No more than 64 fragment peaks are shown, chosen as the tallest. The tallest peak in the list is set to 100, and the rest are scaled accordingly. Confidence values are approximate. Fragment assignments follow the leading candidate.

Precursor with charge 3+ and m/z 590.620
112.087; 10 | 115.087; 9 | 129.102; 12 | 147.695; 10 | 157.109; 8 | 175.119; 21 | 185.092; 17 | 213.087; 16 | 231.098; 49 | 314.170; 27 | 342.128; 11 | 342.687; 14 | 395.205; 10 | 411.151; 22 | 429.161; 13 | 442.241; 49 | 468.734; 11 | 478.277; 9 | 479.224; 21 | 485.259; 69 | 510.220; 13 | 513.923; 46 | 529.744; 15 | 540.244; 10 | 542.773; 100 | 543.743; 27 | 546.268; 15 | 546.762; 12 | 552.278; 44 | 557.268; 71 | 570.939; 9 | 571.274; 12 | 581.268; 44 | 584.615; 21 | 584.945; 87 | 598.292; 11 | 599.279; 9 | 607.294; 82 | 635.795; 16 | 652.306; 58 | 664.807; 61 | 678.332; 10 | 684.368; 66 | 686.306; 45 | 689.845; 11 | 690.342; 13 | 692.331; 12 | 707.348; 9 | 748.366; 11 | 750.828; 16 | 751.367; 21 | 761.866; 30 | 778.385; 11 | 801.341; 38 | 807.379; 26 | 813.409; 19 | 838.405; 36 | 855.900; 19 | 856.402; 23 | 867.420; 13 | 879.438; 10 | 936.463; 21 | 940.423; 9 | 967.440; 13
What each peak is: Imm-R-NH3 at 112.087; int PS at 185.092; y2-H2O+ at 213.087; y2+ at 231.098; y6++ at 342.687; b4+ at 442.241; b8++ at 479.224; y8++ at 485.259; b5-NH3+ at 540.244; y9++ at 542.773; b9++ at 543.743; b5+ at 557.268; precursor-H2O+++ at 584.615; precursor-NH3+++ at 584.945; y10-H2O++ at 598.292; y10++ at 607.294; y11++ at 664.807; y6+ at 684.368; b6+ at 686.306; b12++ at 692.331; y13++ at 750.828; b13-NH3++ at 761.866; b7+ at 801.341; y14++ at 807.379; y7+ at 813.409
Leading candidate: RLGDDEDREPSLRPD (prob. 0.99)
Mods: none
Calculated monoisotopic mass: 1768.8340 Da
Share of listed intensity explained: 58%
Cleavages seen: 10 of 14
Precursor neutral mass: 1768.838 Da

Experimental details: Sample from Homo sapiens. Dissociation method: HCD.